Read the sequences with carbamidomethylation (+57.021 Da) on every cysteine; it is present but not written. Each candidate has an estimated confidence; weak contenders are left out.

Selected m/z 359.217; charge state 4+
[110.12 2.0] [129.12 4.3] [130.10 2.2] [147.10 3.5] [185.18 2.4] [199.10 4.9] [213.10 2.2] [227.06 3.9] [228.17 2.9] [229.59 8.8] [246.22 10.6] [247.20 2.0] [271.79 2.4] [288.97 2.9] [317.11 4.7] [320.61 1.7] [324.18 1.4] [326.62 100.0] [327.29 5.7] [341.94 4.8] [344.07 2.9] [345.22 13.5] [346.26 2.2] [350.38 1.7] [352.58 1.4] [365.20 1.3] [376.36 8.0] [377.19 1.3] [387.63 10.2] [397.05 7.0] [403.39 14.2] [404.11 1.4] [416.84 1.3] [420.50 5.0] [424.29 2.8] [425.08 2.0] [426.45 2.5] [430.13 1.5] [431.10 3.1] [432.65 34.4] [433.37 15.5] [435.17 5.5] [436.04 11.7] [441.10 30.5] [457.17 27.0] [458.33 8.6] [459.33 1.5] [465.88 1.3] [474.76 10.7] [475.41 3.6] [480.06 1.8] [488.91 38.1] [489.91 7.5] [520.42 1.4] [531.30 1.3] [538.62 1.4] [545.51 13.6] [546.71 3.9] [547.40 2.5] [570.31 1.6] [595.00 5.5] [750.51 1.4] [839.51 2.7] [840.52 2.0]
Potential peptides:
* [+26.0157]-ISDDIIRHIVVK: very likely, 90%
Calculated monoisotopic mass: 1432.8402 Da
Intensity explained: 63%
Backbone bonds with an ion: 8 of 11
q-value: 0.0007
Residues the ladder does not order: I1-S2
What each peak is: y1-H2O at 129.12; y1 at 147.10; a2 at 199.10; b2 at 227.06; y4++ or b4++ at 229.59; y2 at 246.22; y8+++ or b8+++ at 326.62; y3-H2O at 327.29; y3 at 345.22; y6++ at 376.36; y10+++ at 403.39; y7++ or y11+++ at 432.65; b4 at 457.17; y4 at 458.33; y4 isotope at 459.33; b8++ at 488.91; b9++ at 545.51; b10++ at 595.00; b7 at 839.51

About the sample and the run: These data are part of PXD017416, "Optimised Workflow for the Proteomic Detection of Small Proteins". Organism of origin: Bacillus subtilis subsp. subtilis str. 168. Proteins were subjected to digestion with trypsin. The peptide ions were fragmented by CID. Low-resolution MS/MS; allow 0.5 m/z on fragment masses.